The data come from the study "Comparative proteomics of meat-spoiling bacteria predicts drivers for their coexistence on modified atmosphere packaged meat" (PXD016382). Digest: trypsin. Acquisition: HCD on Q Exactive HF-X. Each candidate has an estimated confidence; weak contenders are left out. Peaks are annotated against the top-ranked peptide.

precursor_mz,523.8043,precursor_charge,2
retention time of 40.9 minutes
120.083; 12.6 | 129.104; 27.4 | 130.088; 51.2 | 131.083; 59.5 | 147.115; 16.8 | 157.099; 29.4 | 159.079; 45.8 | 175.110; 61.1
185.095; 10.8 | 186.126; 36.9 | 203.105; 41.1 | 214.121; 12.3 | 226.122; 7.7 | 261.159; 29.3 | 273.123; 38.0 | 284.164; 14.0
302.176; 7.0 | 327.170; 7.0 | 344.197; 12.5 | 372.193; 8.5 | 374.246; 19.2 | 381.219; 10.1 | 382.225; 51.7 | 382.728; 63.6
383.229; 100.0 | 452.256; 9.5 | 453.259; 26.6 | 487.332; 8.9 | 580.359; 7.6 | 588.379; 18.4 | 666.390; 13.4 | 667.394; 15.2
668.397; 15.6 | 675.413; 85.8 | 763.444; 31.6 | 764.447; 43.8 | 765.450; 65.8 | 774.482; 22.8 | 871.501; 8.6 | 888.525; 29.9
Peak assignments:
675.413  y6
131.083  a2
130.088  y1-NH3
159.079  b2
273.123  b3
888.525  y8
261.159  y2
129.104  y1-H2O
774.482  y7
374.246  y3
588.379  y5
147.115  y1
284.164  internal STL-H2O
344.197  a4
487.332  y4
871.501  y8-NH3
372.193  b4
302.176  internal STL
First choice: SANVSTLLNK
Confidence: 0.99
Elemental formula: C44H79N13O16; Monoisotopic mass: 1045.5768 Da; Error: +16.5 ppm; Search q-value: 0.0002; Residues whose order the peaks leave open: S1-A2